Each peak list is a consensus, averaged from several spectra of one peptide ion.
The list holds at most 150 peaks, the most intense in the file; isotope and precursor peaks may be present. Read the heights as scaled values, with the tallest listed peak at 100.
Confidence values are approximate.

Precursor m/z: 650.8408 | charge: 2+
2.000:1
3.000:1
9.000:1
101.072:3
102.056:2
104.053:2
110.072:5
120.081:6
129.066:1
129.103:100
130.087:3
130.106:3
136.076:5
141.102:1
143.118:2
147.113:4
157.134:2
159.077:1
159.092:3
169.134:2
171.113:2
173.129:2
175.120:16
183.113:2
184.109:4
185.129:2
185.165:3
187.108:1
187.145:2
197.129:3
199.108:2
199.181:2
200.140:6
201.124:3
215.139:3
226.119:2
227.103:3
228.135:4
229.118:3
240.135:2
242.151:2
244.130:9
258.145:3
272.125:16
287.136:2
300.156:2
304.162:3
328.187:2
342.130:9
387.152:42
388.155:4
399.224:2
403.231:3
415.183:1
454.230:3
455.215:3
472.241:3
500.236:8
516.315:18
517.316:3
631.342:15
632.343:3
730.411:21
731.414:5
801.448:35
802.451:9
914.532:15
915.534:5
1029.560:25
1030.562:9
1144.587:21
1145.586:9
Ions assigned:
a(1)	129.103
b(3)	387.152
y(7)	801.448
y(9)	1029.560
y(6)	730.411
y(10)	1144.587
y(4)	516.315
y(1)	175.120
b(2)	272.125
y(5)	631.342
y(8)	914.532
y(9) isotope	1030.562
y(10) isotope	1145.586
a(2)	244.130
y(7) isotope	802.451
b(4)	500.236
y(6) isotope	731.414
y(8) isotope	915.534
b(3) isotope	388.155
y(5) isotope	632.343
int DL-CO	201.124
a(4)	472.241
int DL	229.118
a(1) isotope	130.106
y(2)	304.162
y(4) isotope	517.316
y(3)	403.231
int AV	171.113
int AV-CO	143.118
imm E	102.056
int DLAV	399.224
int LA-CO	157.134
int DLA	300.156
y(2)-NH3	287.136
int VDL	328.187
int LA	185.129
int DDLA	415.183
Peptide: [+57.0215]-VDDLAVDLVER, probability 99%
Calculated monoisotopic mass: 1299.6670 Da | Bond coverage: 10 of 10

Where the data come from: Sample species: Escherichia coli. For these spectra the fragmentation method was HCD.